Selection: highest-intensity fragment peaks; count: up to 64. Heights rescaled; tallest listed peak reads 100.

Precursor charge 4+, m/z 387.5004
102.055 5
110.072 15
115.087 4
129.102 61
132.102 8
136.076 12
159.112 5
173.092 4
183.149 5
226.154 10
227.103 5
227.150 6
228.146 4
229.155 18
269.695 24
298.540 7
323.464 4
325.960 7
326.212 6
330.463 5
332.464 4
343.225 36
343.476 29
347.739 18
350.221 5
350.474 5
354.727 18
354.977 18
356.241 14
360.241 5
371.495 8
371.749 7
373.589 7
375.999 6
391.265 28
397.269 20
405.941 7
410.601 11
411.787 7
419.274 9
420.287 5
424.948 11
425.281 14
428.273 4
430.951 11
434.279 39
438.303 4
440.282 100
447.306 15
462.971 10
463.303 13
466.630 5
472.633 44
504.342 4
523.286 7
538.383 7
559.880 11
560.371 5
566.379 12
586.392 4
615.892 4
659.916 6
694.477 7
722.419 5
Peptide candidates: {"RAKPIKKAPKAEPL": "99%"}
PTMs: none
Mass error: +0.4 ppm
Intensity explained: 40%
Bonds covered: 11 of 13
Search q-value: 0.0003
Species: Homo sapiens
Neutral mass: 1545.972 Da
Cleavage: one end was not made by the enzyme
What each peak is:
b12^3	440.282
b13^3	472.633
b11^3	397.269
y2	229.155
b6^2	347.739
b8^2	447.306
b3	356.241
b5	566.379
b10^2	559.880
y1	132.102
b8^3	298.540
b7^2	411.787
PKAEP internal	523.286
b10^3	373.589
a5	538.383
b6	694.477
b4^2	227.150
b12^2	659.916
Imm-E	102.055
b11-H2O^2	586.392
b8-H2O^2	438.303
b2	228.146

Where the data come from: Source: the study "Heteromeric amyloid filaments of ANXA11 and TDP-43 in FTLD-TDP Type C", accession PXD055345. The sample comes from Homo sapiens. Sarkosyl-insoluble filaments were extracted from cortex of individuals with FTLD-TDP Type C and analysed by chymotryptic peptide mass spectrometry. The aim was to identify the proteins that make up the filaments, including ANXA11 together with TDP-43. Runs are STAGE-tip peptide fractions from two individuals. Conditions of this sample: material: prefrontal cortex, sarkosyl-insoluble filament extract; clinical group: FTLD-TDP type C; extract: sarkosyl-insoluble, chymotrypsin digest; fraction: 2. Proteins were subjected to digestion with chymotrypsin. Fragmentation was carried out by HCD, with Q Exactive Plus as the instrument.